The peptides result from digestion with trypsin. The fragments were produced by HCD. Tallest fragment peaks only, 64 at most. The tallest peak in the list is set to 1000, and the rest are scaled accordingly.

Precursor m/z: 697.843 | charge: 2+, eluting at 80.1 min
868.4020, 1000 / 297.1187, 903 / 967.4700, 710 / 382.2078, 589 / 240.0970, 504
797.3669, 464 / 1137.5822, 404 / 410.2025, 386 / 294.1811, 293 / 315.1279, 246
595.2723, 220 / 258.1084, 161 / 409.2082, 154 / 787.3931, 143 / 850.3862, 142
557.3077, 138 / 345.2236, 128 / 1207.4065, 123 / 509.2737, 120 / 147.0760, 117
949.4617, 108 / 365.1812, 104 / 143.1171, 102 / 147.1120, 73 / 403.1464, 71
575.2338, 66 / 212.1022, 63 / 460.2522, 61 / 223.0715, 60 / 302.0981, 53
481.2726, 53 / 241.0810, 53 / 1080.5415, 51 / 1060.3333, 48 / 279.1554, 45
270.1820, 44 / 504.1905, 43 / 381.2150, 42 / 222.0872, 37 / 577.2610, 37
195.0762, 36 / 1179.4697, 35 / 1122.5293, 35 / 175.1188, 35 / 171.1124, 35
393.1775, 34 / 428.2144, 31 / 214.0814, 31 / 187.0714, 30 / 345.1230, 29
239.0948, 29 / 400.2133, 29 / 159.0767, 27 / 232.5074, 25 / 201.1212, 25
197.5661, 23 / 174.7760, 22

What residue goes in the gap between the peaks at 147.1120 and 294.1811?
A gap of 147.0691 fits phenylalanine (F), residue mass 147.0684.

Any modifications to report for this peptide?
Nope.

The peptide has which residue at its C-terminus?
Lysine, symbol K.

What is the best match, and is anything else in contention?
EQGLVATTGEDFK (confidence 0.99)

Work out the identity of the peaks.
internal GL-28 at 143.1171; y1 at 147.1120; internal TG at 159.0767; internal GL at 171.1124; internal GE at 187.0714; b2-18 at 240.0970; b2-17 at 241.0810; b2 at 258.1084; internal GLV at 270.1820; y2 at 294.1811; b3-18 at 297.1187; internal GED at 302.0981; b3 at 315.1279; internal TGED at 403.1464; y3 at 409.2082; b4-18 at 410.2025; b4 at 428.2144; b5-18 at 509.2737; y5-18 at 577.2610; y5 at 595.2723; y7 at 797.3669; y8-18 at 850.3862; y8 at 868.4020; y9-18 at 949.4617; y9 at 967.4700; y11 at 1137.5822

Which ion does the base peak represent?
The identity of the m/z 868.4020 peak is y8: the last 8 residues (ATTGEDFK), charge 1+.

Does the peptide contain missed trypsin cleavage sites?
The peptide contains none.

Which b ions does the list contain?
b2, b3 and b4.

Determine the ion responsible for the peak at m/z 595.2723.
It is y5 at m/z 595.2723: the last 5 residues (GEDFK), charge 1+.